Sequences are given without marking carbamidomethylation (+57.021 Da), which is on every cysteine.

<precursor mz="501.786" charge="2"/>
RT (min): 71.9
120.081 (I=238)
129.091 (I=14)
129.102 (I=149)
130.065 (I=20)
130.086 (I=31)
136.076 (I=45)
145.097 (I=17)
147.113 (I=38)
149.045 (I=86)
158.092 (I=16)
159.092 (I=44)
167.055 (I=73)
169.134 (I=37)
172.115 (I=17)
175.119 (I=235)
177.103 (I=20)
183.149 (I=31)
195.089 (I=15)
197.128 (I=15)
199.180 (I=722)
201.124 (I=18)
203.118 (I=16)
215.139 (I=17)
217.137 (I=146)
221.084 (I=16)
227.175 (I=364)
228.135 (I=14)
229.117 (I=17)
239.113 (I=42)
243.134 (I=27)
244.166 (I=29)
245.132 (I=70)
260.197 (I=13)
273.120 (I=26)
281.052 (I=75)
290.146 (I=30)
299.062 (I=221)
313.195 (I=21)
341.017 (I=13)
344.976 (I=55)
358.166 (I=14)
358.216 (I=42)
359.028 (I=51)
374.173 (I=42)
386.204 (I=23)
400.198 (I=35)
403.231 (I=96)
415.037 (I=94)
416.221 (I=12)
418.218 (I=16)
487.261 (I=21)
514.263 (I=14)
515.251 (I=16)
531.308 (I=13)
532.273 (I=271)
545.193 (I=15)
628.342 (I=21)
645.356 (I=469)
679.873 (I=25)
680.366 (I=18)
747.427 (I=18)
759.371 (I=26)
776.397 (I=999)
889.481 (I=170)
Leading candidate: LLMLELDR
Estimated confidence: near certain
Mods: none
Chemical formula: C44H79N11O13S
Theoretical neutral mass: 1001.5580 Da
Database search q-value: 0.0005
Residues the ladder does not order: none
Marked peaks:
y1-NH3	158.092
y1	175.119
a2	199.180
internal LD-CO	201.124
internal LE-CO	215.139
internal LM-CO	217.137
b2	227.175
internal LD	229.117
internal LE	243.134
internal LM	245.132
y2-NH3	273.120
y2	290.146
b3	358.216
internal MLE	374.173
y3-NH3	386.204
y3	403.231
internal LMLE	487.261
y4-H2O	514.263
y4-NH3	515.251
y4	532.273
y5	645.356
y6-NH3	759.371
y6	776.397
y7	889.481

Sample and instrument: Organism of origin: Dicentrarchus labrax. Conditions of this sample: material: blood serum. Proteolysis: trypsin. Analysis was carried out on Orbitrap Exploris 480.